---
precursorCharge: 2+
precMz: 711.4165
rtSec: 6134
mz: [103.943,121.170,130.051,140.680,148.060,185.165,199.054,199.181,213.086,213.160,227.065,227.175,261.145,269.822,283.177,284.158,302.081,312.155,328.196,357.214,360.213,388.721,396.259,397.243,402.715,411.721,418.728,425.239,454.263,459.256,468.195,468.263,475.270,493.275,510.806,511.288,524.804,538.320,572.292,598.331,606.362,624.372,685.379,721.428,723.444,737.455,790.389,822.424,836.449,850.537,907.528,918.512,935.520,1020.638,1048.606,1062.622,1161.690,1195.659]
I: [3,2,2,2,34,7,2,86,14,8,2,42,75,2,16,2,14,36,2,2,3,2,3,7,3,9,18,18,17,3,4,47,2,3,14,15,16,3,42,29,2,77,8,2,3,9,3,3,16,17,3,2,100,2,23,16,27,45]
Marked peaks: y1-H2O 130.051 | y1 148.060 | int. VI-CO 185.165 | a2 199.181 | int. PD 213.086 | int. VI 213.160 | b2 227.175 | y2 261.145 | int. PGK 283.177 | int. PDV 312.155 | int. KLD 357.214 | y3 360.213 | int. LPGK 396.259 | int. IPDV 425.239 | int. PGKLD 511.288 | y5 572.292 | y11^2 598.331 | int. PGKLDI 624.372 | y6 685.379 | b7 737.455 | b8 850.537 | b10 1062.622 | b11 1161.690 | y11 1195.659
Proposed sequence: LLPGKLDIPDVIE, very likely or LLPGKDLIPDVIE, long shot
The peaks leave doubt about the order of one residue pair.
PTMs: none
Elemental formula: C66H112N14O20
Mass error: +0.5 ppm
Intensity explained: 65%
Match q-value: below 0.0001
Taxon: Liquorilactobacillus hordei
Precursor neutral mass: 1420.818 Da

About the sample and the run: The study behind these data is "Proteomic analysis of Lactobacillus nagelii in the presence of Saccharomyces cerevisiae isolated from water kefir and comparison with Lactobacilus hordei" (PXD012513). Sample details: organism: Liquorilactobacillus hordei; strain: TMW 1.1822; material: whole culture cells; treatment: none (single culture); time: 10 hour; medium: water kefir medium. The digestion used trypsin. How were the spectra acquired? On Q Exactive HF, using HCD.